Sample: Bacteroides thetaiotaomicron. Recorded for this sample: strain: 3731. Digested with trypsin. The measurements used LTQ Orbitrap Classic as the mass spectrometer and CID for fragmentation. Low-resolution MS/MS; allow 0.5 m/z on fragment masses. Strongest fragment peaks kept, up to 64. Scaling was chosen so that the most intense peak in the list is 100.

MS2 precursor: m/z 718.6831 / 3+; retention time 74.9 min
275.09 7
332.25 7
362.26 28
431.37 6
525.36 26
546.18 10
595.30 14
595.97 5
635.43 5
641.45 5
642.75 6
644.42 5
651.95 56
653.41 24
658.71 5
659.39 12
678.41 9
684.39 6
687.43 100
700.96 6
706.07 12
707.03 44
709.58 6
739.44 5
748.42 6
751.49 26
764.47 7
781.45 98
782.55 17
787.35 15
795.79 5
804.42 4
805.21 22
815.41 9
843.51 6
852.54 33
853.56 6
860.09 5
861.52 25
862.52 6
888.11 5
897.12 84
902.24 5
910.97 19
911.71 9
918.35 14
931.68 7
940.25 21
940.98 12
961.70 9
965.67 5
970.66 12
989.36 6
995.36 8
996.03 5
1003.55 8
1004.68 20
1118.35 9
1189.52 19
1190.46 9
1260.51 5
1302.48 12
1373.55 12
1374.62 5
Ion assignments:
ion	m/z
y2 +QK	275.09
y3 +S	362.26
y4 +Y	525.36
y5 +Q	653.41
y7 +GA	781.45
y8 +A	852.54
y9 +L	965.67
y13^2	684.39
y15^2 +GA	748.42
y16^2 +L	805.21
y19^2 +DSE	970.66
b5	546.18
b6 +L	659.39
b8 +GA	787.35
b9 +M	918.35
b10 +A	989.36
b11 +E	1118.35
b12 +A	1189.52
b12^2	595.30
b13 +L	1302.48
b13^2	651.95
b14 +A	1373.55
b14^2	687.43
b16^2 +GA	751.49
b17^2 +Q	815.41
b18^2 +Y	897.12
b20^2 +SQ	1004.68
y5-18	635.43
y7-17	764.47
y15-18^2	739.44
y19-18^2	961.70
b6-18	641.45
b14-18^2	678.41
b15-18^2	707.03
b18-18^2	888.11
b19-18^2	931.68
y7 13C	782.55
y8 13C	853.56
b12 13C	1190.46
b14 13C	1374.62
Top candidate: LTDSELGAMAEALAGAQYSQK (confidence 0.99)
PTMs: none
Formula: C91H148N24O34S
Calculated monoisotopic mass: 2153.0310 Da
Precursor error: -1.7 ppm
Intensity explained: 80%
Bond coverage: 15 of 20